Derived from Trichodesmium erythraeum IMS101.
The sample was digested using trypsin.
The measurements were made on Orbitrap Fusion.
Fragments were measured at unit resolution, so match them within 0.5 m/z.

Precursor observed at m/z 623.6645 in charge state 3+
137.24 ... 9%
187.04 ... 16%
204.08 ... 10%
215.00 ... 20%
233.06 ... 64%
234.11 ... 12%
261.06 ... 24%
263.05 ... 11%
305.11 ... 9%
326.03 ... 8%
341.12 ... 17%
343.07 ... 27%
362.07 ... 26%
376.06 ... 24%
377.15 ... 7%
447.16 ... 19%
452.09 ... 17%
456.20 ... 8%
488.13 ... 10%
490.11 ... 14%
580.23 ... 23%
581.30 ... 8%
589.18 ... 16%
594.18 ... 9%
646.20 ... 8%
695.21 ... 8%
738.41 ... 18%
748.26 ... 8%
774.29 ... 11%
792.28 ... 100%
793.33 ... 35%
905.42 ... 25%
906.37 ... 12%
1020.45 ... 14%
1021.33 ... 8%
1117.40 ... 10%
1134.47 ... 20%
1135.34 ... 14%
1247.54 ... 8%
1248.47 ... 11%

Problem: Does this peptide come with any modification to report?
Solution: Nope.

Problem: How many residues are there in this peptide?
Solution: 16 amino acid residues.

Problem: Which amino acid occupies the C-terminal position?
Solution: The residue is lysine (K).

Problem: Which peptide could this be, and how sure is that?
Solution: LFDVFLNDIPDKFTGK
How sure: confident, 99%

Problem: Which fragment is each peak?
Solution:
187.04 y2-NH3
204.08 y2
233.06 a2
261.06 b2
305.11 y3
341.12 y9+++
376.06 b3
377.15 b3 13C
447.16 a4
452.09 y4
580.23 y5
581.30 y5 13C
695.21 y6
738.41 y13-H2O++
792.28 y7
793.33 y7 13C
905.42 y8
906.37 y8 13C
1020.45 y9
1021.33 y9 13C
1134.47 y10
1135.34 y10 13C
1247.54 y11

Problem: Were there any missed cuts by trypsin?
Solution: The enzyme failed to cut after K12, giving a count of 1.

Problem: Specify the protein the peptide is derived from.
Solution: Protein PatA (Tery_0608, Q118M2), residues 11 to 26.